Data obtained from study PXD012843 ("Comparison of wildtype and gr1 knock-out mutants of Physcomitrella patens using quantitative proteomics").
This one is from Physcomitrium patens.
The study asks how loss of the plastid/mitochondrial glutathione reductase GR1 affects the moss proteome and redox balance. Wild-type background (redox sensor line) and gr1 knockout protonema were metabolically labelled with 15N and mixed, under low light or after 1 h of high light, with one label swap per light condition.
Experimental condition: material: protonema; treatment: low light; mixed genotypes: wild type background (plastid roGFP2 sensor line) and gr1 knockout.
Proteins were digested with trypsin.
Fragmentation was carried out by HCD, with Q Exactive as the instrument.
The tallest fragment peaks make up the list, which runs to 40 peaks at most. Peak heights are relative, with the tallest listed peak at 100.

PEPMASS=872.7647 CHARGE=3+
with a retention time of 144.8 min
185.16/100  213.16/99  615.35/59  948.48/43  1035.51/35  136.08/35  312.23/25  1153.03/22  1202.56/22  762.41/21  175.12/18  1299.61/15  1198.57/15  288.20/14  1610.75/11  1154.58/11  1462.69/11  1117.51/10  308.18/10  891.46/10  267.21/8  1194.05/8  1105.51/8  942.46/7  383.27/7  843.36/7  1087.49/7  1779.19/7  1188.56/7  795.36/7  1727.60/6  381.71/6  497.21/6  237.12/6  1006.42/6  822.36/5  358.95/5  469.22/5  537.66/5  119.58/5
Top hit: VLVAGSNTHQFYTYSGEFPTELR (confident)
Elemental formula: C119H174N30O37
Monoisotopic mass: 2615.2656 Da
Error: +2.5 ppm
Matched intensity: 83%
Bond coverage: 13 of 22
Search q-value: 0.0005
Protein: Galactose oxidase-like Early set domain-containing protein (LOC112294628, A9T6J0)
Protein positions: 393-415
Precursor neutral mass: 2615.272 Da
Order taken from the database: V1-L2, G5-F11, P19-E21
Peak annotations: Imm-Y at 136.08, y1 at 175.12, a2 at 185.16, b2 at 213.16, y2 at 288.20, y5²⁺ at 308.18, b3 at 312.23, y6²⁺ at 381.71, b4 at 383.27, y5 at 615.35, y6 at 762.41, y7 at 891.46, y8 at 948.48, y9 at 1035.51, y19²⁺ at 1117.51, y20²⁺ at 1153.03, b11 at 1154.58, y21-NH3²⁺ at 1194.05, y10 at 1198.57, y21²⁺ at 1202.56, y11 at 1299.61, y12 at 1462.69